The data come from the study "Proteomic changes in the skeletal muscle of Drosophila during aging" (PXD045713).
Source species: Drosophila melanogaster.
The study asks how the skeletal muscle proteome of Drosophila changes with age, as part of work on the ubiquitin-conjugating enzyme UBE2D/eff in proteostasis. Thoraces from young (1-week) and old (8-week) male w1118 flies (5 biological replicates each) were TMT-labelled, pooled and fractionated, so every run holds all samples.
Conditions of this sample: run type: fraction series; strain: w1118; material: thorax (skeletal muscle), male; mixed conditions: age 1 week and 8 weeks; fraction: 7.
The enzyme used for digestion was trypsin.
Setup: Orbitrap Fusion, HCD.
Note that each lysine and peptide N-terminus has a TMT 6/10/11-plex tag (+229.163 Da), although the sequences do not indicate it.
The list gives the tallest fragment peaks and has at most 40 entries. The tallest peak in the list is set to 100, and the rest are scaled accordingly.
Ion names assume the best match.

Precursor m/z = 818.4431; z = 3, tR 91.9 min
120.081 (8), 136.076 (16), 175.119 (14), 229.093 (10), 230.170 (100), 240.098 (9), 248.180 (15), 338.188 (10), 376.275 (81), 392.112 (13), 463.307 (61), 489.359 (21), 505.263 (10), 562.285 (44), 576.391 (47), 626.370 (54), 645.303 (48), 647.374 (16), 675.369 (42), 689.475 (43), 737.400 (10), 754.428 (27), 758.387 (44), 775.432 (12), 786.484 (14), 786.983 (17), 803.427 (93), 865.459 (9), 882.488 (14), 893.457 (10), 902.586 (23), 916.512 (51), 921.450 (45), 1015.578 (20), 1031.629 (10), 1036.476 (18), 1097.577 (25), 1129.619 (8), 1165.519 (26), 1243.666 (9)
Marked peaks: y1 (376.275), y2 (463.307), y3 (626.370), y4 (754.428), y5 (882.488), y7 (1097.577), b3 (505.263), b4 (562.285), b5 (675.369), b6 (803.427), b7 (916.512), b8 (1015.578), b9 (1129.619), b10 (1243.666), y4-NH3 (737.400), y5-NH3 (865.459), a5 (647.374), a6 (775.432), int(NN) (229.093), imm Y (136.076), whole tag (230.170)
Potential peptides: {"SGMGLQLVNNLSQQQYSK": "near certain"}
Monoisotopic mass: 2452.3150 Da | Share of listed intensity explained: 62% | Cleavages seen: 14 of 17 | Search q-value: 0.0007 | Precursor neutral mass: 2452.307 Da